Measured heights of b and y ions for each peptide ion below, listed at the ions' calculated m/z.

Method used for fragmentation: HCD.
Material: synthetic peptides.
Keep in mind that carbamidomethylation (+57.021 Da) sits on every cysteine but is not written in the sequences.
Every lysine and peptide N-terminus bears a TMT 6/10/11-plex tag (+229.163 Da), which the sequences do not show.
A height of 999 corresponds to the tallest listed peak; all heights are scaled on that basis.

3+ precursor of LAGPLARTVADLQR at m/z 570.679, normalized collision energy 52
175.119	679	y1
303.178	80	y2
343.254	360	b1
414.291	320	b2
416.262	480	y3
454.798	60	b7 2+
471.313	999	b3
505.321	20	b8 2+
531.289	40	y4
554.856	20	b9 2+
568.366	50	b4
590.374	20	b10 2+
602.326	70	y5
647.888	50	b11 2+
681.450	120	b5
701.394	50	y6
752.487	40	b6
802.442	60	y7

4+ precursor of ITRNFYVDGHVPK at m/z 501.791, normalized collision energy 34
237.168	190	y2 2+
376.276	150	y1
431.261	10	b5 2+
468.921	400	y10 3+
473.328	999	y2
478.256	100	b10 3+
512.792	30	b6 2+
562.327	30	b7 2+
572.397	30	y3
619.840	270	b8 2+
648.351	709	b9 2+
702.877	170	y10 2+
716.880	160	b10 2+
1295.695	20	b9

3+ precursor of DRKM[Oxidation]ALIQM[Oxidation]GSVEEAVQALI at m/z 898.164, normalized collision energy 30
132.102	74	y1
245.186	259	y2
316.223	37	y3
345.197	74	b1
444.282	55	y4
595.360	37	b6 2+
651.902	55	b7 2+
715.931	55	b8 2+
789.449	37	b9 2+
817.960	37	b10 2+
861.476	111	b11 2+
911.010	167	b12 2+
975.531	185	b13 2+
1040.053	444	b14 2+
1075.571	999	b15 2+
1125.105	703	b16 2+
1189.135	185	b17 2+
1224.653	222	b18 2+

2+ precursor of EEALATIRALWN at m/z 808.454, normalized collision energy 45
133.061	40	y1
319.140	110	y2
359.213	769	b1
488.255	859	b2
557.327	280	b8 2+
559.292	999	b3
592.845	40	b9 2+
649.388	40	b10 2+
659.362	40	y5
672.377	869	b4
742.427	50	b11 2+
743.414	749	b5
772.446	20	y6
844.461	410	b6
873.494	20	y7
944.531	30	y8
957.545	80	b7
1057.615	20	y9
1113.646	30	b8
1128.652	40	y10
1257.695	30	y11

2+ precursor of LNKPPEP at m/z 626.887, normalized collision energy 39
116.071	40	y1
342.166	110	y3
343.254	200	b1
439.219	679	y4
456.308	140	b4 2+
457.297	190	b2
504.834	20	b5 2+
569.355	999	b6 2+
796.477	60	y5
814.555	120	b3
910.520	70	y6

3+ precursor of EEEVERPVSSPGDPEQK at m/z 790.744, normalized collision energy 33
359.213	190	b1
365.718	50	y4 2+
376.276	290	y1
488.255	150	b2
500.269	30	y7 2+
501.259	140	b6 2+
504.334	280	y2
549.785	10	b7 2+
599.319	20	b8 2+
617.298	310	b3
633.377	80	y3
642.835	20	b9 2+
686.351	40	b10 2+
716.366	210	b4
730.430	999	y4
763.412	40	y12 2+
820.902	649	b13 2+
845.409	150	b5
877.468	10	y14 2+
902.478	30	y6
933.950	20	b15 2+
941.989	10	y15 2+
997.979	10	b16 2+
999.531	70	y7
1001.510	30	b6
1006.510	20	y16 2+
1086.563	20	y8
1098.563	20	b7
1173.595	20	y9
1369.716	20	y11
1371.695	20	b10
1640.797	70	b13

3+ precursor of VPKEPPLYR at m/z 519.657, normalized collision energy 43
175.119	619	y1
274.663	10	y4 2+
323.190	20	y5 2+
329.239	659	b1
338.182	70	y2
392.278	340	b3 2+
426.291	10	b2
451.266	20	y3
456.800	999	b4 2+
505.326	360	b5 2+
548.319	100	y4
553.852	50	b6 2+
566.340	40	y7 2+
610.394	90	b7 2+
614.866	769	y8 2+
645.372	839	y5
691.926	30	b8 2+
774.414	50	y6
912.592	20	b4
1228.725	30	y8

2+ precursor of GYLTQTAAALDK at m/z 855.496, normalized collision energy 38
287.192	260	b1
376.276	999	y1
450.255	470	b2
491.303	180	y2
563.339	280	b3
604.387	140	y3
664.387	160	b4
675.424	140	y4
746.461	120	y5
792.445	150	b5
817.498	100	y6
893.493	120	b6
918.546	100	y7
964.530	110	b7
1035.567	120	b8
1046.604	50	y8
1106.604	90	b9
1147.652	70	y9
1219.688	30	b10
1260.736	30	y10
1334.715	70	b11

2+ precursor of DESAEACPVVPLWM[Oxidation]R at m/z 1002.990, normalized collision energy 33
175.119	430	y1
322.154	60	y2
345.197	679	b1
474.240	639	b2
508.234	60	y3
561.272	390	b3
621.318	30	y4
632.309	420	b4
718.370	500	y5
761.352	849	b5
817.439	80	y6
832.389	649	b6
992.419	999	b7
1013.560	230	y8
1089.472	40	b8
1173.591	80	y9
1188.540	340	b9
1244.628	70	y10
1287.609	629	b10
1373.670	20	y11
1444.708	20	y12
1497.746	40	b12
1531.740	30	y13

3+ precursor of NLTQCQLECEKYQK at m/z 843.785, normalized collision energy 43
344.213	999	b1
376.276	400	y1
457.297	380	b2
504.334	210	y2
512.831	50	y4 2+
558.345	310	b3
657.368	30	y6 2+
667.398	190	y3
686.403	220	b4
721.889	30	y7 2+
778.431	20	y8 2+
846.434	110	b5
974.493	110	b6
1024.656	30	y4
1087.577	40	b7
1216.619	30	b8

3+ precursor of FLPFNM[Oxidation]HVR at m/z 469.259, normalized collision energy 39
175.119	200	y1
206.127	40	y3 2+
274.187	120	y2
279.644	10	y4 2+
377.239	470	b1
411.246	140	y3
490.323	999	b2
558.282	30	y4
587.375	10	b3
672.325	40	y5
734.444	60	b4
848.487	30	b5

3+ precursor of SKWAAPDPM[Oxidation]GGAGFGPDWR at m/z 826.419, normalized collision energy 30
175.119	50	y1
337.734	10	b2 2+
361.198	430	y2
430.773	30	b3 2+
466.292	120	b4 2+
501.810	300	b5 2+
550.337	20	b6 2+
607.850	999	b7 2+
630.299	30	y5
632.282	150	y12 2+
656.377	20	b8 2+
674.460	10	b2
729.894	20	b9 2+
738.322	50	y14 2+
758.405	20	b10 2+
777.368	20	y6
786.916	20	b11 2+
822.434	40	b12 2+
834.389	50	y7
850.945	20	b13 2+
860.539	20	b3
905.426	20	y8
924.479	30	b14 2+
931.577	60	b4
952.990	20	b15 2+
962.448	30	y9
1002.614	180	b5
1019.469	80	y10
1059.030	110	b17 2+
1152.070	10	b18 2+
1166.505	10	y11
1214.693	150	b7
1263.557	220	y12
1475.637	30	y14

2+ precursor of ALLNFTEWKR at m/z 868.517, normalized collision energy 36
175.119	589	y1
301.207	999	b1
414.291	949	b2
527.375	500	b3
532.377	100	y2
641.418	410	b4
718.456	589	y3
781.461	250	b9 2+
788.487	180	b5
847.499	210	y4
889.534	130	b6
948.546	220	y5
1018.577	340	b7
1095.615	360	y6
1204.656	110	b8
1209.658	599	y7
1322.742	400	y8
1435.826	340	y9
1561.914	340	b9

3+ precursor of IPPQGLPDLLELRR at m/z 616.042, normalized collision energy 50
175.119	420	y1
222.656	30	y3 2+
331.220	20	y2
343.254	999	b1
343.719	10	y5 2+
400.261	60	y6 2+
440.307	90	b2
444.304	30	y3
506.301	20	y8 2+
573.347	20	y4
665.418	40	b4
686.431	20	y5
722.440	70	b5
799.515	20	y6
1011.595	30	y8